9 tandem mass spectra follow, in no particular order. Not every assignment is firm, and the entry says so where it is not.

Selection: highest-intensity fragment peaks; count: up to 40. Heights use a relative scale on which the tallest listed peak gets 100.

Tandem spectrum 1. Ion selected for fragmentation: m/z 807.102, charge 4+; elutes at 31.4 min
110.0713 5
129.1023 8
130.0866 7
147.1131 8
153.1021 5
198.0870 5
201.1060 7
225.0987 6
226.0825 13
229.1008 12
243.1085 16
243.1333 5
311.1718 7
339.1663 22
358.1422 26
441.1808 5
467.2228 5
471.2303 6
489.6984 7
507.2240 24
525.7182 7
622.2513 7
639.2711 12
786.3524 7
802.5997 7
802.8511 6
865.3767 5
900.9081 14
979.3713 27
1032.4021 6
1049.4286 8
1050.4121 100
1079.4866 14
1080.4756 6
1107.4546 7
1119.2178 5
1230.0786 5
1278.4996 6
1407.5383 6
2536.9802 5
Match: QNLEGDHSDAPMETETSFKNENKDNMDK via the M+1 peak
Estimated probability: 90%
Explained peaks:
immonium H 110.07
y1-H2O 129.10
y1-NH3 130.09
y1 147.11
int(PM-CO) 201.11
b2-H2O 225.10
b2-NH3 226.08
int(PM) 229.10
b2 243.11
int(LE) 243.13
b3-NH3 339.17
int(PME) 358.14
b4-H2O 467.22
b9-H2O 2+ 489.70
y4 507.22
y5 622.25
b6-H2O 639.27
precursor-NH3 4+ 802.60
precursor-NH3 4+ 13C 802.85
y15 2+ 900.91
b9-NH3 979.37
b10-H2O 1049.43
b10-NH3 1050.41
y18 2+ 1079.49
b12-NH3 1278.50
b13-NH3 1407.54

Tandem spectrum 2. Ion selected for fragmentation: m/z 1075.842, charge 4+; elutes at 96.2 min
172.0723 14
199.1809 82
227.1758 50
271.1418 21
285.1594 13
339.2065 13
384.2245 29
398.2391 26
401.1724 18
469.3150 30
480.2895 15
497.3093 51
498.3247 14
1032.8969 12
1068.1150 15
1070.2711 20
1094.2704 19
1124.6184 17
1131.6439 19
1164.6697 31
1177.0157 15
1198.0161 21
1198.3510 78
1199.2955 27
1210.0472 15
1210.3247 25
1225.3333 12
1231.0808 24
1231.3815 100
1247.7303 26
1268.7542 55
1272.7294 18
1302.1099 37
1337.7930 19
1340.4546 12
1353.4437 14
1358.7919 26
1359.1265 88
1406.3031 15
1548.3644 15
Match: LLGNVLVTVLAIHFGKEFTPEVQASWQKM(+15.99)VTGVASALSSR
Estimated probability: 60%
Could also be: anything else (40%)
Explained peaks:
a2 199.18
b2 227.18
int(GNV) 271.14
int(LGNV) 384.22
b4 398.24
a5 469.32
b5-NH3 480.29
b5 497.31
b21-NH3 2+ 1131.64

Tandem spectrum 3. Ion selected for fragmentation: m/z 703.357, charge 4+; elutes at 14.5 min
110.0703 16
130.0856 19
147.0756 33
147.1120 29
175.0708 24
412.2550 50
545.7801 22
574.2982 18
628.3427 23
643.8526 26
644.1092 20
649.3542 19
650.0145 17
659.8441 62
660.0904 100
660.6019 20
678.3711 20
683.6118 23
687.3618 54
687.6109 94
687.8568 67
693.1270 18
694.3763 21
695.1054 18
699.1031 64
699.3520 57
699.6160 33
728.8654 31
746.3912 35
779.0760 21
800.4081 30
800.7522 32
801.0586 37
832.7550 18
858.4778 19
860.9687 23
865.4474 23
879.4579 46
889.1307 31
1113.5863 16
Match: SSPGHRATAPQTQHVSPM(+15.99)RQVEPPAK
Estimated probability: 90%
Explained peaks:
immonium H 110.07
y1-NH3 130.09
a2 147.08
y1 147.11
b2 175.07
y4 412.26
b11 2+ 545.78
y15 3+ 574.30
y24 4+ 659.84
y24 4+ 13C 660.09
precursor-CH4SO 4+ 687.36
precursor-CH4SO 4+ 13C 687.61
precursor-CH4SO 4+ 13C2 687.86
precursor-NH3 4+ 699.10
precursor-NH3 4+ 13C 699.35
b14 2+ 728.87
y13 2+ 746.39
b22 3+ 800.41
b23 3+ 832.76
y24 3+ 879.46

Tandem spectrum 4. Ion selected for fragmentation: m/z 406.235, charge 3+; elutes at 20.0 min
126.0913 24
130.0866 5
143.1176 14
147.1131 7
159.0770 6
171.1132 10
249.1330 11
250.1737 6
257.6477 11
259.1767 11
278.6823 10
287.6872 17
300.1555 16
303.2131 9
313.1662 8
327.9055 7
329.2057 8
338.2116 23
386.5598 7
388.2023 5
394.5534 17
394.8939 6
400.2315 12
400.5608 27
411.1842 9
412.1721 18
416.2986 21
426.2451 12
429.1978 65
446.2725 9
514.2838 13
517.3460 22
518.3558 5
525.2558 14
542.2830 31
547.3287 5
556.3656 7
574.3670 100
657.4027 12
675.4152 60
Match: (+42.01)-KEEITGTLRK
Estimated probability: 99%
Explained peaks:
y1-NH3 130.09
a1 143.12
y1 147.11
int(TG) 159.08
b1 171.11
y4-H2O 2+ 250.17
y4 2+ 259.18
y5-H2O 2+ 278.68
y5 2+ 287.69
b2 300.16
y2 303.21
b5-H2O 2+ 313.17
y6-H2O 2+ 329.21
y6 2+ 338.21
precursor-H2O 3+ 400.23
precursor-NH3 3+ 400.56
b3-H2O 411.18
b3-NH3 412.17
y3 416.30
b3 429.20
a4 514.28
y4 517.35
b4-NH3 525.26
b4 542.28
y5 574.37
y6-H2O 657.40
y6 675.42

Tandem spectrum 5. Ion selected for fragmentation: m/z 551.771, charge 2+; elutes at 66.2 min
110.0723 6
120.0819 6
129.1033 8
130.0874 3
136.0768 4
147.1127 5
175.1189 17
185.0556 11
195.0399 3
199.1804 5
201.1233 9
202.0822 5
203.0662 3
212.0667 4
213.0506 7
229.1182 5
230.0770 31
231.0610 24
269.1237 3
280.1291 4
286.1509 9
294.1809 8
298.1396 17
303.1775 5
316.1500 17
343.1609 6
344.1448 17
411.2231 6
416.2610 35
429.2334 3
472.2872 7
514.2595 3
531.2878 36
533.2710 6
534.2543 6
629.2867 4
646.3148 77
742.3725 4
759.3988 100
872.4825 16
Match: DN(+0.98)LLDDLQR
Estimated probability: 98%
Explained peaks:
y1 175.12
int(N(+0.98)L-CO) 201.12
a2 203.07
b2-H2O 213.05
int(N(+0.98)L) 229.12
b2 231.06
y2-NH3 286.15
y2 303.18
a3 316.15
b3 344.14
y3 416.26
y4-NH3 514.26
y4 531.29
y5-NH3 629.29
y5 646.31
y6-NH3 742.37
y6 759.40
y7 872.48

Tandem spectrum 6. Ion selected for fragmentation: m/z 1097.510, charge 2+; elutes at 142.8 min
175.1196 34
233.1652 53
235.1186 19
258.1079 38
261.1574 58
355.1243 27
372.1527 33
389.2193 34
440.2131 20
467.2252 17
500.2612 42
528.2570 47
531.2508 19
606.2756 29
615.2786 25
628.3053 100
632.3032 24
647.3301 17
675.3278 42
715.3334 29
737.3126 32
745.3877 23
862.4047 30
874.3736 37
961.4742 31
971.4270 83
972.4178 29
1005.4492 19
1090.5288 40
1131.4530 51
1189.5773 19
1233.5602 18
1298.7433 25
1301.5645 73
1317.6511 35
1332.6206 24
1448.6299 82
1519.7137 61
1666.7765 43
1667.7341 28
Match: FIQENIFGIC(+57.02)PHMTEDNK via the M+1 peak
Estimated probability: 90%
Explained peaks:
a2 233.17
int(PH) 235.12
int(QE) 258.11
b2 261.16
int(QEN) 372.15
b3 389.22
y5 606.28
b5-NH3 615.28
b5 632.30
y6 737.31
b6 745.39
y7 874.37
y8 971.43
y9 1131.45
y11 1301.56
y12 1448.63
Looks chimeric with: YGGLHFSDQVEVFSPPGSDR/2 at m/z 1097.51, with y1 175.12, b5 528.26, y5 531.25, y6 628.31, b6 675.33, y7 715.33, y8 862.40, y9 961.47, b9 1005.45, y11 1189.58, b11 1233.56, y12 1317.65, b12 1332.62, y15 1666.78

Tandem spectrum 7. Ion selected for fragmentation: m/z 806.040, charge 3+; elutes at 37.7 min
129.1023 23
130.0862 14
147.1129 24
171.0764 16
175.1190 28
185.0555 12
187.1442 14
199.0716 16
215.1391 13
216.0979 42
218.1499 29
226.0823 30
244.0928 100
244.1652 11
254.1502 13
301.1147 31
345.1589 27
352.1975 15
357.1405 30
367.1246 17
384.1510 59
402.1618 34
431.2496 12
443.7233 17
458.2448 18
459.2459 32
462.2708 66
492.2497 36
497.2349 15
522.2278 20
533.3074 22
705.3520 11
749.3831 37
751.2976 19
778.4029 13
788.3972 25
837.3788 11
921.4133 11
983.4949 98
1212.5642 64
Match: NEGTITTSEN(+0.98)RGGDPHSEAPFAK
Estimated probability: 95%
Explained peaks:
y1-H2O 129.10
y1-NH3 130.09
y1 147.11
int(TI-CO) 187.14
int(TI) 215.14
a2 216.10
y2 218.15
b2-H2O 226.08
b2 244.09
b3 301.11
b4-H2O 384.15
b4 402.16
y8 2+ 443.72
y4 462.27
y9 2+ 492.25
b5-H2O 497.23
int(PHSEA) 522.23
y5 533.31
y7 749.38
y9 983.49
y12 1212.56

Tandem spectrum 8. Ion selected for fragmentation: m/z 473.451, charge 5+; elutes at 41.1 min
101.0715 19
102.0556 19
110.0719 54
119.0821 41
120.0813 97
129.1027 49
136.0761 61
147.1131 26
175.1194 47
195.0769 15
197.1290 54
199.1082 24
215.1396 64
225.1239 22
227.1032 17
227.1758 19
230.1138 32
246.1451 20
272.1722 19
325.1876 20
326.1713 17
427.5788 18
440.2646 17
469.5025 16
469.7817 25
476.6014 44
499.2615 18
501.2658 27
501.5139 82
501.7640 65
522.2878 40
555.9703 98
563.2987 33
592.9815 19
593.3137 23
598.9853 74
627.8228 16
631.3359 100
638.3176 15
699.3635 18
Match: QLTQ(+0.98)PETHFGREPAAAISRPR
Estimated probability: 50%
Could also be: Q(+0.98)LTQPETHFGREPAAAISRPR (35%)
The fragments leave the site open.
Explained peaks for the first candidate:
a1 101.07
immonium E 102.06
immonium H 110.07
immonium F 120.08
y1 175.12
int(LT-H2O) 197.13
int(Q(+0.98)P-CO) 199.11
int(LT) 215.14
b2-NH3 225.12
int(Q(+0.98)P) 227.10
y2 272.17
b3-H2O 325.19
b3-NH3 326.17
y12 3+ 427.58
y9 2+ 469.78
y13 3+ 476.60
y14 3+ 522.29
y15 3+ 555.97
y16 3+ 598.99
y17 3+ 631.34

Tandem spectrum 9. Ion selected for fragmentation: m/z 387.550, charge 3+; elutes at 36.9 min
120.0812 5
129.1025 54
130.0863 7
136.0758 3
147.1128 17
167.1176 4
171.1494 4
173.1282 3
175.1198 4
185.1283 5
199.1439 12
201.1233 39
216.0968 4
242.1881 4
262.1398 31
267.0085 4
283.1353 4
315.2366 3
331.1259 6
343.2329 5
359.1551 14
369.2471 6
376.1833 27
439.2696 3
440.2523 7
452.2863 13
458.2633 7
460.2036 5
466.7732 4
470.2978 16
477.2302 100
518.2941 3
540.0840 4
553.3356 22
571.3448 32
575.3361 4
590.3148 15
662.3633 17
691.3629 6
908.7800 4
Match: (+43.01)-ANKITITNDK
Estimated probability: 90%
Explained peaks:
y1-H2O 129.10
y1-NH3 130.09
y1 147.11
int(TN) 216.10
int(KI) 242.19
y2 262.14
int(TND) 331.13
int(KIT) 343.23
y3-NH3 359.16
y3 376.18
y8-NH3 2+ 458.26
y4-NH3 460.20
y8 2+ 466.77
y4 477.23
y5 590.31
y6 691.36

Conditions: Species: Homo sapiens. The digestion used trypsin. Fragmentation | HCD.